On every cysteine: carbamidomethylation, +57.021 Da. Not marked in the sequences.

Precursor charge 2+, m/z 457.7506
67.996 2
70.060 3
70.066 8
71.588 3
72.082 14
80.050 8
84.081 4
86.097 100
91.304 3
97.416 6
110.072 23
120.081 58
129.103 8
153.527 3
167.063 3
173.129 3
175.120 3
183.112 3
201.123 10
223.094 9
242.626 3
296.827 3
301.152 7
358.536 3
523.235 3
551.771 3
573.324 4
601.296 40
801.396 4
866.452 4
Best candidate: ISIPEAER (prob. 0.98)
Intensity explained: 50%
Bond coverage: 3 of 7
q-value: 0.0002
Source protein: SpoVT-AbrB domain-containing protein (NVIE_002490, A0A060HGI1)
Precursor neutral mass: 913.487 Da
Fragment matches:
  175.12 y1
  601.30 y5
  301.15 y5²⁺
  201.12 b2
  183.11 b2-H2O
  173.13 a2
  70.07 P immonium
  86.10 L/I immonium

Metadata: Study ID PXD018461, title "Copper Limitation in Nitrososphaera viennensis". Origin (species): Nitrososphaera viennensis EN76. The sample: strain: EN76; material: cells; treatment: copper limitation (TETA chelator); time: 13 days; extract: TRIzol protein extract. The proteins underwent trypsin digestion. Analysis was carried out on Q Exactive Plus. These are deconvoluted peaks, so an ion of higher charge, the precursor included, can appear at its 1+ m/z.